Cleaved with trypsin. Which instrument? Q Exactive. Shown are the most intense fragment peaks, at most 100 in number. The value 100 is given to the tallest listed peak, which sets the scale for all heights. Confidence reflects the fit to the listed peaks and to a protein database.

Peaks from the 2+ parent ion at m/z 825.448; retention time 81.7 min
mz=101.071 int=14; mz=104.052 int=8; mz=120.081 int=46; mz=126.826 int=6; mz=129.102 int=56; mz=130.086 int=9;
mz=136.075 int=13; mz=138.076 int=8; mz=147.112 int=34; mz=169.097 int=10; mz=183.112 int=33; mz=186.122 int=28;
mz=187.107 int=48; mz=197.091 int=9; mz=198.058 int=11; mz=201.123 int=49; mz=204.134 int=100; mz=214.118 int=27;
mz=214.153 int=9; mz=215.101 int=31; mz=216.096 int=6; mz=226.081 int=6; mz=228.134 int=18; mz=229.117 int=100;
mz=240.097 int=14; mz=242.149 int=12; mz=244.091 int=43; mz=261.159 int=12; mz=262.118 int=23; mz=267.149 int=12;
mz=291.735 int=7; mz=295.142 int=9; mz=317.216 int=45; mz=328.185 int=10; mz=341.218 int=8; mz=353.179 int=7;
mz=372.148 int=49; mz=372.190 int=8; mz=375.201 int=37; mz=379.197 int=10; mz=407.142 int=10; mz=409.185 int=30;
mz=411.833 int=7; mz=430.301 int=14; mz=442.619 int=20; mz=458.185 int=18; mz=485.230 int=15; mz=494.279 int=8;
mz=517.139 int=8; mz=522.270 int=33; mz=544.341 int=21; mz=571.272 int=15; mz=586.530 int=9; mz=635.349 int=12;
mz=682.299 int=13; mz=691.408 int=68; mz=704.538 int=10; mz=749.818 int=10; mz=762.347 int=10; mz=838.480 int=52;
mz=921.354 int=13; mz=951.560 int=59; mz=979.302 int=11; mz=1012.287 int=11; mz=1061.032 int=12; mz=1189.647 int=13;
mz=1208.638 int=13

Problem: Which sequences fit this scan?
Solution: IDVNEQLFFNLLGK
Assignment confidence: 0.99

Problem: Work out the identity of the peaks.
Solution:
* 101.071 = imm Q
* 120.081 = imm F
* 129.102 = y1-H2O+
* 130.086 = y1-NH3+
* 147.112 = y1+
* 186.122 = y2-H2O+
* 187.107 = y2-NH3+
* 201.123 = a2+
* 204.134 = y2+
* 214.118 = internal VN
* 214.153 = internal QL-CO
* 215.101 = internal DV
* 216.096 = internal NE-CO
* 226.081 = internal NE-H2O
* 228.134 = internal NL
* 229.117 = b2+
* 242.149 = internal QL
* 244.091 = internal NE
* 261.159 = internal LF
* 262.118 = internal FN
* 267.149 = internal FF-CO
* 295.142 = internal FF
* 317.216 = y3+
* 328.185 = b3+
* 341.218 = internal NLL
* 372.148 = internal NEQ
* 375.201 = internal FNL
* 409.185 = internal FFN
* 430.301 = y4+
* 458.185 = internal DVNE
* 485.230 = internal NEQL
* 522.270 = internal LFFN
* 544.341 = y5+
* 571.272 = b5+
* 682.299 = b6-NH3+
* 691.408 = y6+
* 838.480 = y7+
* 951.560 = y8+